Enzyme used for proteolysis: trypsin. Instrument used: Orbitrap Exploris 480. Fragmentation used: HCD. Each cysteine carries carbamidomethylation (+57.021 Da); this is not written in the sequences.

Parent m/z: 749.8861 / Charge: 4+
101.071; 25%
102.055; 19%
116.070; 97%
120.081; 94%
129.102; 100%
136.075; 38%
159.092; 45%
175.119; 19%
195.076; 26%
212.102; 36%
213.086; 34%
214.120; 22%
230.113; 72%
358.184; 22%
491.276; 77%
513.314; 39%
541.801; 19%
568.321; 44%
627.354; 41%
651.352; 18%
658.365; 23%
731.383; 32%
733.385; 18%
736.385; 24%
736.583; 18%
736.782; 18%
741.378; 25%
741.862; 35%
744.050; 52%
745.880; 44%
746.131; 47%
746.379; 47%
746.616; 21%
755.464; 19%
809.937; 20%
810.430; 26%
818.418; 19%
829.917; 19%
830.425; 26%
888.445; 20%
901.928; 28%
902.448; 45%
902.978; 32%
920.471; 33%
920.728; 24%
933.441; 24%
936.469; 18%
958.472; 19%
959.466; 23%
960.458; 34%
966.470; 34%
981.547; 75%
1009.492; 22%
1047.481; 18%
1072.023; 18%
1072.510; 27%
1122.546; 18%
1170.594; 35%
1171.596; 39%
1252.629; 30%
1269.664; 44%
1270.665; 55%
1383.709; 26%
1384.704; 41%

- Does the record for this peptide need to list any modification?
  No modification to report.

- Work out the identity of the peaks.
  175.12 [y_1]; 513.31 [y_4]; 627.35 [y_5]; 981.55 [y_8]; 491.28 [y_8++]; 541.80 [y_9++]; 809.94 [y_13++]; 358.18 [b_3]; 568.32 [b_5]; 731.38 [b_6]; 818.42 [b_7]; 101.07 [imm(Q)]; 102.06 [imm(E)]; 120.08 [imm(F)]; 136.08 [imm(Y)]

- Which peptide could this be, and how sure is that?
  * SRNPIYSNNFGKFFEITPEKNPQLR, probability 0.99

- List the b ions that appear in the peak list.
  b3, b5, b6 and b7.

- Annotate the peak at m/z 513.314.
  The peak at m/z 513.314 is assigned to y_4, which represents the last 4 residues (PQLR), charge 1+.

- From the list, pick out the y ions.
  y1, y4, y5, y8, y9 and y13.

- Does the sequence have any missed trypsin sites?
  3 altogether: after R2, K12 and K20.